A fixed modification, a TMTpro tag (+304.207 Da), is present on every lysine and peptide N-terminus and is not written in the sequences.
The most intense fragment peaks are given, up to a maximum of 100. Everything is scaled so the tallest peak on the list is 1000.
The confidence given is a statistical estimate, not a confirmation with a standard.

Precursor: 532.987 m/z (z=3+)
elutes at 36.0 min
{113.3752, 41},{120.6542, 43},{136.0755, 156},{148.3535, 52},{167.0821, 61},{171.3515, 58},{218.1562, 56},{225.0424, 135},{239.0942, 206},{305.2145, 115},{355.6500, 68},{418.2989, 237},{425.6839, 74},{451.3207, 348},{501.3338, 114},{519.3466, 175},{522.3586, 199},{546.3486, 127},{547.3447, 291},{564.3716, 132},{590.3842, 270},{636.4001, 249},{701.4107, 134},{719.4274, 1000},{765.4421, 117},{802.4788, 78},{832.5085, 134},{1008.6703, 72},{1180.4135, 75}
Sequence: LTAEIENAK
Chance of being right: 99%
Alternatives: none
Mods: only the fixed ones
Elemental formula: C58[13C]14H123N13[15N]4O22
Bonds covered: 8 of 8
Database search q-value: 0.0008
Organism: Homo sapiens
Precursor neutral mass: 1595.939 Da
Stretches of unproven order: none
Peak assignments: 305.2145 tag ion; 418.2989 b1; 451.3207 y1; 501.3338 b2-H2O; 519.3466 b2; 522.3586 y2; 590.3842 b3; 636.4001 y3; 701.4107 b4-H2O; 719.4274 b4; 765.4421 y4; 832.5085 b5

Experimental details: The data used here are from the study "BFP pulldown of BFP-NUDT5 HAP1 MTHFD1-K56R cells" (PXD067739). Sample from Homo sapiens. The study looks for proteins that interact with NUDT5 by pulling down BFP-tagged NUDT5 from HAP1 cells carrying the MTHFD1 K56R mutation. Cells were grown in full IMDM, IMDM with dialysed FBS, or dialysed medium with adenosine; a catalytically inactive NUDT5 E112Q variant was also tested, and NUDT5 knockout cells served as control. Samples were in duplicate and multiplexed with TMT. Conditions of this sample: strain: HAP1; material: cells; genotype: MTHFD1 K56R; extract: BFP pulldown. Proteins were cut into peptides with trypsin. Data were collected with HCD fragmentation on Orbitrap Fusion Lumos.